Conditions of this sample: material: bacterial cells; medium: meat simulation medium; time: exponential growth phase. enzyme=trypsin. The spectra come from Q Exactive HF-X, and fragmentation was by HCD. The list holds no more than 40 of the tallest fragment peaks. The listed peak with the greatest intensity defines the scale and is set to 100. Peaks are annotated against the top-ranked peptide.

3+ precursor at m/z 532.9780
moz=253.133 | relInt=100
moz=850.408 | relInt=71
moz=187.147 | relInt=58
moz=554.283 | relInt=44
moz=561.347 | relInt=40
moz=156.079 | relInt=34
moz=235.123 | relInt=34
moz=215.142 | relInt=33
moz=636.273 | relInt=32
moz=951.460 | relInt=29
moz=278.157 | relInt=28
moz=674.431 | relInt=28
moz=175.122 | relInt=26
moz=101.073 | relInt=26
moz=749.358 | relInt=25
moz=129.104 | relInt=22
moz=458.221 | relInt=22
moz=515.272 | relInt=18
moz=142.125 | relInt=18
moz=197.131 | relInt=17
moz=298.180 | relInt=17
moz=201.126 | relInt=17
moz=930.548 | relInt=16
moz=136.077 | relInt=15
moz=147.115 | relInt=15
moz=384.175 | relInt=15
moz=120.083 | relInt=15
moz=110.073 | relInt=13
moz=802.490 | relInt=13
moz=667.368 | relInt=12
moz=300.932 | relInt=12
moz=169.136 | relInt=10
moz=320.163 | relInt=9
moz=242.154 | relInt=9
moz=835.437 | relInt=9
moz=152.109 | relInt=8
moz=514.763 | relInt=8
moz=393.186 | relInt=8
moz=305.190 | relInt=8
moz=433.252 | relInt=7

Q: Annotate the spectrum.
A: 156.079 y1 +H; 253.133 y2 +P; 384.175 y3 +M; 554.283 y5 +GL; 667.368 y6 +I; 561.347 b5; 674.431 b6 +I; 802.490 b7 +Q; 930.548 b8 +Q; 235.123 y2-H2O; 320.163 internal GYV; 433.252 internal IGYV; 101.073 immonium Q; 110.073 immonium H; 136.077 immonium Y

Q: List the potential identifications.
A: KIGYVIQQIGLMPH
How sure: 99%
Competing matches: none

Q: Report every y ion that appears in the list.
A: y1, y2, y3, y5 and y6.

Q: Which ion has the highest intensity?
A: m/z 253.133 is labelled y2, which refers to the last 2 residues (PH), charge 1+.

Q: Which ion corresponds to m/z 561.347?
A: The m/z 561.347 peak is b5, meaning the first 5 residues (KIGYV), charge 1+.

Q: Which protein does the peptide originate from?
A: Quaternary amine transport ATP-binding protein (MX635_04485, A0AAW8RDE6, Carnobacterium divergens), residues 77 to 90; the same sequence is also encoded elsewhere (other genes: 1).